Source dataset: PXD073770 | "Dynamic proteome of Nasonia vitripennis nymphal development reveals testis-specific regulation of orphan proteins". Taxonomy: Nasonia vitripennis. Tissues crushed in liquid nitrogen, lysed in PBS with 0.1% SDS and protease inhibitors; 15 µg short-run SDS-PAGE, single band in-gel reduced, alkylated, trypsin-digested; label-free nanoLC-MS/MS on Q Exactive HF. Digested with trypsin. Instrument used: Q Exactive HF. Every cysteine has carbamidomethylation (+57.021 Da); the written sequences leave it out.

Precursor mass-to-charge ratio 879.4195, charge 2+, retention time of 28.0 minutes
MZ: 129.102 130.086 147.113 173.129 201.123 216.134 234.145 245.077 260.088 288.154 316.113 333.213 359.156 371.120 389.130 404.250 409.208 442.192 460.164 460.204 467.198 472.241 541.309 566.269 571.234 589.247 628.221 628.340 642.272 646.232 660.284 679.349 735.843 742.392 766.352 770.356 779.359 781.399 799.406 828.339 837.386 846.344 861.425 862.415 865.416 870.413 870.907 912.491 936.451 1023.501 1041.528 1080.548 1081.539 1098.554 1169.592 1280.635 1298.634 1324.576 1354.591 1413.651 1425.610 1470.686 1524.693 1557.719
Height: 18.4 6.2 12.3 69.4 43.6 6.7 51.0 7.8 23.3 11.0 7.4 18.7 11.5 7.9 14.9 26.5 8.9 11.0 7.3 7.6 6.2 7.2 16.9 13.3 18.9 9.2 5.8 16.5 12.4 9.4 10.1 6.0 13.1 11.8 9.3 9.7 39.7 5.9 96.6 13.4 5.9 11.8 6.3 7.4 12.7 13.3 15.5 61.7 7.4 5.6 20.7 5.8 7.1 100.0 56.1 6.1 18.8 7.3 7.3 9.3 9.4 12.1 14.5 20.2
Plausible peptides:
#1 SLSGDEAGEIGNSHAVSK (0.99)
Modified residues: none
Formula: C71H116N22O30
Mass error: +1.0 ppm
Explained intensity: 84%
Observed mass: 1756.824 Da
Order not shown by the fragments: S1-L2, G11-N12
Interpreted peaks: 129.102 y1-H2O, 130.086 y1-NH3, 147.113 y1, 173.129 a2, 201.123 b2, 216.134 y2-H2O, 234.145 y2, 245.077 int(DE), 260.088 int(SGD), 288.154 b3, 316.113 int(DEA), 333.213 y3, 389.130 int(SGDE), 404.250 y4, 442.192 b5-H2O, 460.204 b5, 541.309 y5, 571.234 b6-H2O, 589.247 b6, 628.340 y6, 642.272 b7-H2O, 660.284 b7, 735.843 y15++, 770.356 y16-H2O++, 779.359 y16++, 781.399 y8-H2O, 799.406 y8, 828.339 b9-H2O, 846.344 b9, 870.413 precursor-H2O++, 870.907 precursor-NH3++, 912.491 y9, 1041.528 y10, 1080.548 y11-H2O, 1098.554 y11, 1169.592 y12, 1298.634 y13, 1354.591 b14, 1413.651 y14, 1470.686 y15, 1524.693 b16, 1557.719 y16